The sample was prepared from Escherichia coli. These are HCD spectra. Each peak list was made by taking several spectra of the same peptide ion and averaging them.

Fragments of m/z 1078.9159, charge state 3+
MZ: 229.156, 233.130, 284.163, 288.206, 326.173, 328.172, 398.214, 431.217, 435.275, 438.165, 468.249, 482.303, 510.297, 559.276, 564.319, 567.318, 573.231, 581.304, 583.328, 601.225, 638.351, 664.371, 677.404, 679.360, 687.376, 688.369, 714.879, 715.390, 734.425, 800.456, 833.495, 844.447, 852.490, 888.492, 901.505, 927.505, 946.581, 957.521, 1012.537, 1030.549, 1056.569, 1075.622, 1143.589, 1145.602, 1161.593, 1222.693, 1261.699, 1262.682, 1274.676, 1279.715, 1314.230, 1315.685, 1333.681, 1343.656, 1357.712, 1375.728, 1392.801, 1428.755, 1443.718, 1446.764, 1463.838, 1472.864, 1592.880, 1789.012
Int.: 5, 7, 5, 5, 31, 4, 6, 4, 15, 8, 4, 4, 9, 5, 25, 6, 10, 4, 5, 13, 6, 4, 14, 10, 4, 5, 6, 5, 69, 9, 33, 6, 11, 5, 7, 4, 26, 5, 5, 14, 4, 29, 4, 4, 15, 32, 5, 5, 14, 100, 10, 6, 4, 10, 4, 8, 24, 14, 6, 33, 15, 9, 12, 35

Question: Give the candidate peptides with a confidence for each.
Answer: {"STLEQKLTEMITAPVEALGFELVGIEFIR": 0.99}

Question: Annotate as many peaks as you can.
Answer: 284.163 b3-H2O, 288.206 y2, 326.173 PVE internal, 431.217 b4, 435.275 y3, 510.297 PVEAL internal, 559.276 b5, 564.319 y4, 567.318 PVEALG internal, 581.304 b10++, 677.404 y5, 679.360 b12-H2O++, 687.376 b6, 688.369 b12++, 714.879 b13-H2O++, 715.390 b13-H2O++ isotope, 734.425 y6, 800.456 b7, 833.495 y7, 901.505 b8, 946.581 y8, 1012.537 b9-H2O, 1030.549 b9, 1075.622 y9, 1143.589 b10-H2O, 1161.593 b10, 1222.693 y10, 1261.699 y11-H2O, 1262.682 y11-NH3, 1274.676 b11, 1279.715 y11, 1357.712 b12-H2O, 1375.728 b12, 1392.801 y12, 1428.755 b13-H2O, 1446.764 b13, 1463.838 y13, 1592.880 y14, 1789.012 y16

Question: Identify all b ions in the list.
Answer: b4, b5, b6, b7, b8, b9, b10, b11, b12 and b13.

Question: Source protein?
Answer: Ribosome maturation factor RimP (rimP, P0A8A8), residues 2 to 30.

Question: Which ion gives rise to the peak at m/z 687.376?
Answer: Ion b6 is the peak at m/z 687.376: the first 6 residues (STLEQK), charge 1+.

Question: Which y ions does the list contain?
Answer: y2, y3, y4, y5, y6, y7, y8, y9, y10, y11, y12, y13, y14 and y16.